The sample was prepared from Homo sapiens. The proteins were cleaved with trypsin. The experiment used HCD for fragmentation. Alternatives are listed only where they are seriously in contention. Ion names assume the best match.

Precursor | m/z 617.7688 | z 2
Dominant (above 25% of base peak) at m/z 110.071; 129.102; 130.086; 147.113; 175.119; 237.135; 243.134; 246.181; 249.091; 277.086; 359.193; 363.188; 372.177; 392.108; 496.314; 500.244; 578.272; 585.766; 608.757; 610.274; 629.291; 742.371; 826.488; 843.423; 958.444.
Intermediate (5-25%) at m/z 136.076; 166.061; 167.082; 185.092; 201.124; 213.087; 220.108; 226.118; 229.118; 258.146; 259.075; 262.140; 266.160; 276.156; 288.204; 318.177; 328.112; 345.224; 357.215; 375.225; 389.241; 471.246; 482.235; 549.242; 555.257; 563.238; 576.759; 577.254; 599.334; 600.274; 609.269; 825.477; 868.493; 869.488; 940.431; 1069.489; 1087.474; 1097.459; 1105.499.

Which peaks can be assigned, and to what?
* 110.07 = immonium H
* 129.10 = y(1)-H2O
* 130.09 = y(1)-NH3
* 147.11 = y(1)
* 213.09 = b(2)-CH4SO
* 249.09 = a(2)
* 259.08 = b(2)-H2O
* 262.14 = y(2)
* 277.09 = b(2)
* 328.11 = b(3)-CH4SO
* 363.19 = y(3)
* 392.11 = b(3)
* 482.24 = y(4)-H2O
* 500.24 = y(4)
* 585.77 = precursor-CH4SO++
* 608.76 = precursor-H2O++
* 629.29 = y(5)
* 742.37 = y(6)
* 843.42 = y(7)
* 940.43 = y(8)-H2O
* 958.44 = y(8)
* 1069.49 = y(9)-H2O

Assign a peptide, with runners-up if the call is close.
M(ox)EDTLEHTDK
ID confidence: 0.99